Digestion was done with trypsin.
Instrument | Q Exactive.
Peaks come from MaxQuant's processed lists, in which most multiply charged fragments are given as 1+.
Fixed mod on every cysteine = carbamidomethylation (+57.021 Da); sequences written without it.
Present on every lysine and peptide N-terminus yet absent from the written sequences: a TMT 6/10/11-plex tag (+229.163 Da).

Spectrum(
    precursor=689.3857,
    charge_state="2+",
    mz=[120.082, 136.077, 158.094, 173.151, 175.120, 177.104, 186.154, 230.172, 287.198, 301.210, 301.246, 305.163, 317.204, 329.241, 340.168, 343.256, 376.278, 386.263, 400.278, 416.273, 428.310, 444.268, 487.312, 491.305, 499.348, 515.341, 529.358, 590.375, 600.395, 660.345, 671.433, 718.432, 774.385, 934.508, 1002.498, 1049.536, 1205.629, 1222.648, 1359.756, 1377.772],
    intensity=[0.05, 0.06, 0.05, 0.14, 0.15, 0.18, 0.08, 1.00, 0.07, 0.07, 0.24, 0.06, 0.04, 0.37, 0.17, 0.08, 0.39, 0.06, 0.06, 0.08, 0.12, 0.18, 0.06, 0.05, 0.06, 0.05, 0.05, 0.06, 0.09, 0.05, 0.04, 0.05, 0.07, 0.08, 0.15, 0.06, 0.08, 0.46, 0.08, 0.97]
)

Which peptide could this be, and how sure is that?
VDSENLDK [almost certain]

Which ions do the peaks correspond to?
376.278 y1
491.305 y2
718.432 y4
934.508 y6
1049.536 y7
329.241 b1
444.268 b2
660.345 b4
774.385 b5
1002.498 b7
301.246 a1
416.273 a2
1377.772 prec
230.172 whole tag

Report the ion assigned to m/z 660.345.
The annotation at m/z 660.345 is b4, which stands for the first 4 residues (VDSE), charge 1+.

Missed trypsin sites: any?
It has none.

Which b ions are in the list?
b1, b2, b4, b5 and b7.

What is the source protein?
Lon protease (lon, Q0KBK2), residues 573 to 580.